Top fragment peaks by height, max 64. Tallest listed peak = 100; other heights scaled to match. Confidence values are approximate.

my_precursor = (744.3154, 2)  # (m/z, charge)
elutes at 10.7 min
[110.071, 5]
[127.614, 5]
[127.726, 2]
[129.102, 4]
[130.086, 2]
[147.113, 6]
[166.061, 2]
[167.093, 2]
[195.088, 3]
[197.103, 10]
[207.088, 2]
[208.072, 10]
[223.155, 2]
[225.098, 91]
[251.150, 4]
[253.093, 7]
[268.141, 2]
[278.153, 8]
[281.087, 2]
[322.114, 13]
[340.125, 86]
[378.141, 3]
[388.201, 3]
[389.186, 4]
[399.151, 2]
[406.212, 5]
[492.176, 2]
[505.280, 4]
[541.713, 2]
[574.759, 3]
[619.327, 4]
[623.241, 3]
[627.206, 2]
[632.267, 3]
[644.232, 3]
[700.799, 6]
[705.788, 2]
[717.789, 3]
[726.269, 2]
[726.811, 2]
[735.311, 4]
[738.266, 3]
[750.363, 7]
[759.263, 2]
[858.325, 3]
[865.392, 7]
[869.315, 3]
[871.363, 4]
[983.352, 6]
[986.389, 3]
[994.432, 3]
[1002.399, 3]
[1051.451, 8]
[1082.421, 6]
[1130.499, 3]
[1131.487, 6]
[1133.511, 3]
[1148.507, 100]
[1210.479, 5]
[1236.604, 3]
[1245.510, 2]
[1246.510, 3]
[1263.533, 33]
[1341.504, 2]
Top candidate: SHDPGEDMNVQMK (confident)
Modified residues: none
Chemical formula: C59H94N18O23S2
Calculated monoisotopic mass: 1486.6181 Da
Cleavages seen: 12 of 12
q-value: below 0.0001
Peak identities: 1148.507 is y10; 225.098 is b2; 340.125 is b3; 1263.533 is y11; 322.114 is b3-H2O; 197.103 is a2; 278.153 is y2; 1051.451 is y9; 750.363 is y6; 253.093 is int HD; 865.392 is y7; 1082.421 is b10; 147.113 is y1; 983.352 is b9; 700.799 is y12^2; 1131.487 is y10-NH3; 110.071 is immonium H; 406.212 is y3; 1210.479 is b11; 129.102 is y1-H2O; 505.280 is y4; 619.327 is y5; 389.186 is y3-NH3; 735.311 is prec-H2O^2; 574.759 is y10^2; 869.315 is b8; 632.267 is y11^2; 388.201 is y3-H2O; 738.266 is b7; 994.432 is y8; 1130.499 is y10-H2O; 623.241 is b6; 644.232 is int PGEDMN; 1246.510 is y11-NH3; 541.713 is b10^2; 207.088 is b2-H2O; 399.151 is int DPGE; 130.086 is y1-NH3; 492.176 is b9^2

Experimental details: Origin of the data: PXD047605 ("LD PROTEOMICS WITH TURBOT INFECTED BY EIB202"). Biological source: Scophthalmus maximus. The sample: material: liver lipid droplets; time: 48 hours post-injection; treatment: PBS injection (control). Proteins were cut into peptides with trypsin. The instrument was Q Exactive HF, and the fragmentation method was HCD.